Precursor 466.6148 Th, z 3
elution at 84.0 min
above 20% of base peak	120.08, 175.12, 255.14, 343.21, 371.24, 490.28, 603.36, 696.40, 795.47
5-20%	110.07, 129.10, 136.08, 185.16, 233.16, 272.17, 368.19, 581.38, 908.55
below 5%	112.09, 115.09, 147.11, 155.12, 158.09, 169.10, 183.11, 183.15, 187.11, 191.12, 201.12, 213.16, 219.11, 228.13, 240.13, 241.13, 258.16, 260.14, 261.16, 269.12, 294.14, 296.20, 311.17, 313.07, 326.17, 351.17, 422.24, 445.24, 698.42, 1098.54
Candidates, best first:
  TRLPLDVLFAPR (prob. 0.99)
Chemical formula: C65H108N18O16
Calculated mass: 1396.8191 Da
Error: +2.5 ppm
Share of listed intensity explained: 79%
Bonds covered: 9 of 11
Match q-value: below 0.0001
Neutral mass: 1396.823 Da
Marked peaks: 112.09 = R-NH3 immonium, 120.08 = F immonium, 158.09 = y(1)-NH3+, 169.10 = int. AP, 175.12 = y(1)+, 185.16 = int. VL-CO, 191.12 = int. FA-CO, 213.16 = int. VL, 219.11 = int. FA, 233.16 = int. LF-CO, 241.13 = b(2)-NH3+, 255.14 = y(2)-NH3+, 258.16 = b(2)+, 261.16 = int. LF, 272.17 = y(2)+, 343.21 = y(3)+, 371.24 = b(3)+, 490.28 = y(4)+, 581.38 = b(5)+, 603.36 = y(5)+, 696.40 = b(6)+, 795.47 = b(7)+, 908.55 = b(8)+

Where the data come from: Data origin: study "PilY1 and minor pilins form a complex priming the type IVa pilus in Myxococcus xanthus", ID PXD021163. The biological source of the sample is Myxococcus xanthus DK 1622. Experimental condition: strain: DK1622 derivative. Proteolysis was carried out with trypsin. Measured on Q Exactive.